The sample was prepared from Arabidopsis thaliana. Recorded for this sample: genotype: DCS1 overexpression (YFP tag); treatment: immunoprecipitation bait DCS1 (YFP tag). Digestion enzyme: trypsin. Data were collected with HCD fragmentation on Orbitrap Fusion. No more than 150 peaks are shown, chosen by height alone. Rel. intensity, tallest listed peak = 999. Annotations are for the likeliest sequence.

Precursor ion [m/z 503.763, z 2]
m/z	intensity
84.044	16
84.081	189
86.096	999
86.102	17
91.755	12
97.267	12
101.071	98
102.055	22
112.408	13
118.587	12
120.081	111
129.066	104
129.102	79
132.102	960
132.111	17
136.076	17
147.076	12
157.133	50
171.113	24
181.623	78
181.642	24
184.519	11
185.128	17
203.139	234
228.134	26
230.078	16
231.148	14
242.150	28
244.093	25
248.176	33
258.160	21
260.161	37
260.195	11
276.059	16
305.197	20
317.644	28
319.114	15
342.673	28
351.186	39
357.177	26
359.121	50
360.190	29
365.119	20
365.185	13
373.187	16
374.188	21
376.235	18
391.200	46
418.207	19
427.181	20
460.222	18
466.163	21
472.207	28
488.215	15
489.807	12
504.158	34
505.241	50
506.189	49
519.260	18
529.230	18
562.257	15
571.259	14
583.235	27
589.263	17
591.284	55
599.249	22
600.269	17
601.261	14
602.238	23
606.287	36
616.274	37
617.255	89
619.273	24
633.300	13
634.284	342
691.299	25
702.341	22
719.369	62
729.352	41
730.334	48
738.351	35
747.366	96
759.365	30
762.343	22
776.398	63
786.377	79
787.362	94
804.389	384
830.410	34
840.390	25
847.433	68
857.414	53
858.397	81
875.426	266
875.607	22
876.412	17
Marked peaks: 84.044: immonium E-H2O | 84.081: immonium K-NH3 | 86.096: immonium L/I | 101.071: internal-GA-CO | 102.055: immonium E | 120.081: immonium F | 129.066: internal-GA | 132.102: y1 | 171.113: internal-LG | 185.128: y2-H2O | 203.139: y2 | 230.078: internal-DN | 242.150: y3-H2O | 244.093: internal-NE | 248.176: a2 | 258.160: b2-H2O | 260.161: y3 | 317.644: b5(2+) | 357.177: internal-NEL | 359.121: internal-DNE | 365.185: b6-H2O(2+) | 373.187: b3-H2O | 374.188: b6(2+) | 391.200: b3 | 472.207: internal-DNEL | 488.215: b4-NH3 | 506.189: internal-FDNE | 606.287: a5 | 616.274: b5-H2O | 617.255: b5-NH3 | 634.284: b5 | 719.369: a6 | 729.352: b6-H2O | 730.334: b6-NH3 | 747.366: b6 | 776.398: a7 | 786.377: b7-H2O | 787.362: b7-NH3 | 804.389: b7 | 847.433: a8 | 857.414: b8-H2O | 858.397: b8-NH3 | 875.426: b8
Ranked matches: {"KFDNELGAL": "98%"}
Modifications: none | Intensity explained: 80% | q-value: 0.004 | Neutral mass: 1005.511 Da | Peptide ends: one end was not made by the enzyme | Residues whose order the peaks leave open: K1-D3, N4-E5